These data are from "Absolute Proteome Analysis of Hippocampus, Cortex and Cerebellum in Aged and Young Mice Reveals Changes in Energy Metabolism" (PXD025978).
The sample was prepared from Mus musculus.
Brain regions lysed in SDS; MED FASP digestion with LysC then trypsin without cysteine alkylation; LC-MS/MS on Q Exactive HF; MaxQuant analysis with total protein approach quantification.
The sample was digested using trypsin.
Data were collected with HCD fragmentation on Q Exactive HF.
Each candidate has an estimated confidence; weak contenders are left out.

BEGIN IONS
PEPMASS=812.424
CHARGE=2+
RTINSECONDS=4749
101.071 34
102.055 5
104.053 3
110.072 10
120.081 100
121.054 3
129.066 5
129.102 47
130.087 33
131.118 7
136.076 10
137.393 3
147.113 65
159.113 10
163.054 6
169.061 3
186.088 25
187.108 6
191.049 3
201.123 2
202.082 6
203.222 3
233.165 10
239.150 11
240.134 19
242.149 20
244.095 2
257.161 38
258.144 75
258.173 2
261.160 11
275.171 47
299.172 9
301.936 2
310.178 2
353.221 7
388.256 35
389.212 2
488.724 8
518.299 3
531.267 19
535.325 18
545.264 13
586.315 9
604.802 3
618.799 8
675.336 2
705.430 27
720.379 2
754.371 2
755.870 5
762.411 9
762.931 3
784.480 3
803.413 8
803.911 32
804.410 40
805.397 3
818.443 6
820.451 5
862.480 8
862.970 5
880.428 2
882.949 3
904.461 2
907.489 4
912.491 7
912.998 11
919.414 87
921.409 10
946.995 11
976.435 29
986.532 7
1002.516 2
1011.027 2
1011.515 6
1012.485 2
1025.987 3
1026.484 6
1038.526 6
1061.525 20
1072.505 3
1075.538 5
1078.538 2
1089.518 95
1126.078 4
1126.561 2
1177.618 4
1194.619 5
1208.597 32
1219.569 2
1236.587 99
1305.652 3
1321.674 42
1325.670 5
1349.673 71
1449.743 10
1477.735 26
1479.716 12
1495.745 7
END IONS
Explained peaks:
  147.11 y1
  275.17 y2
  388.26 y3
  535.33 y4
  705.43 y6
  820.45 y7
  907.49 y8
  1038.53 y9
  1194.62 y10
  1325.67 y11
  186.09 b2
  299.17 b3
  586.32 b5
  919.41 b8
  976.44 b9
  488.72 b9 2+
  1089.52 b10
  545.26 b10 2+
  1236.59 b11
  618.80 b11 2+
  1349.67 b12
  675.34 b12 2+
  1477.74 b13
  129.10 y1-H2O
  130.09 y1-NH3
  257.16 y2-H2O
  258.14 y2-NH3
  518.30 y4-NH3
  169.06 b2-NH3
  1219.57 b11-NH3
  1061.53 a10
  1208.60 a11
  1321.67 a12
  1449.74 a13
  803.41 precursor-H2O 2+
  803.91 precursor-NH3 2+
  233.17 internal LF-CO
  242.15 internal LQ
  261.16 internal LF
  101.07 immonium Q
  104.05 immonium M
  120.08 immonium F
  804.41 precursor-NH3 2+ isotope
Candidates: {"ANIMRMSDGLFLQK": "firm, 99%"}
Chemical formula: C70H118N20O20S2; Monoisotopic mass: 1622.8273 Da; Backbone bonds with an ion: 12 of 13; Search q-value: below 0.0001; Protein: Isocitrate dehydrogenase [NAD] subunit alpha, mitochondrial (Idh3a, Q9D6R2); Location: 201-214; Species: Mus musculus; Residues whose order the peaks leave open: A1-N2